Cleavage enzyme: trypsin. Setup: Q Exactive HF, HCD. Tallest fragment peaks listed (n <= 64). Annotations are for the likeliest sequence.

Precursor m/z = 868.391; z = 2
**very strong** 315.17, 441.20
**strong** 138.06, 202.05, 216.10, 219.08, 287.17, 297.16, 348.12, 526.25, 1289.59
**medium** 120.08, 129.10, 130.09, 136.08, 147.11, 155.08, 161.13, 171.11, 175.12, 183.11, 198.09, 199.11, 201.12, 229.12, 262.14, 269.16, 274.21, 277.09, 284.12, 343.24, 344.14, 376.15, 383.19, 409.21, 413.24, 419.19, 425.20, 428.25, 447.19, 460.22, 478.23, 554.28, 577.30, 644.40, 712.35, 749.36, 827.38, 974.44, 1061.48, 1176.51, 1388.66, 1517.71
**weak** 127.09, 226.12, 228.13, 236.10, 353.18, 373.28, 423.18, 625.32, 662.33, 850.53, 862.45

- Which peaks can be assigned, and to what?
  - y1 +K, 147.11
- y2 +D, 262.14
- y3 +Y, 425.20
- y4 +T, 526.25
- y5 +V, 625.32
- y6 +S, 712.35
- y7 +D, 827.38
- y8 +F, 974.44
- y9 +S, 1061.48
- y10 +D, 1176.51
- y11 +L, 1289.59
- y12 +V, 1388.66
- y13 +E, 1517.71
- b2 +AM[Oxidation], 219.08
- b3 +E, 348.12
- b4 +V, 447.19
- y1-H2O, 129.10
- y1-NH3, 130.09
- b2-CH4SO, 155.08
- b3-CH4SO, 284.12
- a4, 419.19
- internal M[Oxidation]EV, 376.15
- immonium F, 120.08
- immonium Y, 136.08

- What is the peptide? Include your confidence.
  1. AM[Oxidation]EVLDSFDSVTYDK	0.99